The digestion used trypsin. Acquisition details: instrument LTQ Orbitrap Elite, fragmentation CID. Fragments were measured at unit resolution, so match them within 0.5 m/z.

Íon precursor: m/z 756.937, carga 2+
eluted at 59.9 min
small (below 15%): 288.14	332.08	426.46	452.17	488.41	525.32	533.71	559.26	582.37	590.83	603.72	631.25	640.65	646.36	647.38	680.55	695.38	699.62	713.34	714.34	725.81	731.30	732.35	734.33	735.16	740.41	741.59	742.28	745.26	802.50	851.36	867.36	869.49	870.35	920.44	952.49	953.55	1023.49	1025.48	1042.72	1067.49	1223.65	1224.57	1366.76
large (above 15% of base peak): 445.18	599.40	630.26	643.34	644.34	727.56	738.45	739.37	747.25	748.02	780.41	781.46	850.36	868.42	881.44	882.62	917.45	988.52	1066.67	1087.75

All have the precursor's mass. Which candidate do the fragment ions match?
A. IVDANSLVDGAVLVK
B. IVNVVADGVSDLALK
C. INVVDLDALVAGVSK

(B)

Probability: 99%
Peaks accounted for: {"988.52": "y10", "850.36": "b9-NH3", "917.45": "y9", "1087.75": "y11", "559.26": "y5", "745.26": "y7", "646.36": "y6", "802.50": "y8", "525.32": "b5", "867.36": "b9", "851.36": "b9-NH3 iso1", "426.46": "b4 or y4-H2O", "1366.76": "b14"}